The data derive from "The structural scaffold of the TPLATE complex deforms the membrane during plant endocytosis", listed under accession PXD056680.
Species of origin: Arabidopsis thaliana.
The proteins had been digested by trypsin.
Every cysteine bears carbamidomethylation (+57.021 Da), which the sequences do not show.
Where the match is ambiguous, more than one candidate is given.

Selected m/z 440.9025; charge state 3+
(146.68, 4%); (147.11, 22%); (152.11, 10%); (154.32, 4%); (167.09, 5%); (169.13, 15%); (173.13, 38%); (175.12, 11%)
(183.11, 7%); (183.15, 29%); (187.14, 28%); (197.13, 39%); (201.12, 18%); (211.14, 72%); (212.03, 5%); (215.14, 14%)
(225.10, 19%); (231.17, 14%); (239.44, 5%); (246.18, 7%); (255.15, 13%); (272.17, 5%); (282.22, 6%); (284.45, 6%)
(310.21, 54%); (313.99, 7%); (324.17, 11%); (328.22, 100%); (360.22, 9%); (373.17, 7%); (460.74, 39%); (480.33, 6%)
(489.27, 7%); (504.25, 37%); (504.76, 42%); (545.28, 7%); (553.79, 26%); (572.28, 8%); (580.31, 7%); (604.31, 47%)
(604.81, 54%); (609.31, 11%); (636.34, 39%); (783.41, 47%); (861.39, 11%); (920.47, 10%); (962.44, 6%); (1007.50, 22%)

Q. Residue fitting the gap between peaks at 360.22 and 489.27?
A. The distance between the peaks is 129.05, which fits the residue mass of glutamate (E), 129.04.

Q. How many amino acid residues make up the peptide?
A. A total of 11 residues.

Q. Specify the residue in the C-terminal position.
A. Lysine, written K.

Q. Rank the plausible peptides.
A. LTVSHFFENVK
Confidence: 0.99

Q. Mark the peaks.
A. 147.11 -> y1, 187.14 -> a2, 197.13 -> b2-H2O, 215.14 -> b2, 246.18 -> y2, 360.22 -> y3, 460.74 -> y7^2, 489.27 -> y4, 504.25 -> y8^2, 504.76 -> y8^2 iso1, 545.28 -> y9-NH3^2, 553.79 -> y9^2, 604.31 -> y10^2, 604.81 -> y10^2 iso1, 636.34 -> y5, 783.41 -> y6, 920.47 -> y7, 1007.50 -> y8

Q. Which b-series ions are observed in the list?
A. b2.